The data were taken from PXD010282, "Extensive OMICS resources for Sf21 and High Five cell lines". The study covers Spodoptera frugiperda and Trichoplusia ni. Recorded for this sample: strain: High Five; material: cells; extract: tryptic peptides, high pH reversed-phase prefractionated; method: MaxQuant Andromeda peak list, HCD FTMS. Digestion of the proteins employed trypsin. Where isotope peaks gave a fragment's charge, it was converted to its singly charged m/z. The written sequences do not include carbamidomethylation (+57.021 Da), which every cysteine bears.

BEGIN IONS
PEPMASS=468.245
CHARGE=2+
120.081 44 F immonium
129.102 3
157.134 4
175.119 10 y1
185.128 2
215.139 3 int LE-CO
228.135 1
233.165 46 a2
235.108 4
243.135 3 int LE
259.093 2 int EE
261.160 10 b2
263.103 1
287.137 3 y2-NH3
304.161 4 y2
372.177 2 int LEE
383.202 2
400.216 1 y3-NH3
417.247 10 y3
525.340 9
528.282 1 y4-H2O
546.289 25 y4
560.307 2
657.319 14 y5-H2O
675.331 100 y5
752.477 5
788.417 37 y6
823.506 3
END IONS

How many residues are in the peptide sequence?
It has 7 residues.

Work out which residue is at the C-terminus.
Residue: arginine (R).

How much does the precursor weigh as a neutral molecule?
Taking the proton mass 1.00728 off the m/z and then multiplying by 2 gives 934.475 Da.

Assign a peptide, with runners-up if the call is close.
FLEELER
Est. probability: 95%

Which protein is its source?
SFRICE_009650 (SFRICE_009650, A0A2H1WV81, Spodoptera frugiperda), residues 160 to 166 (other genes whose proteins hold it: 4).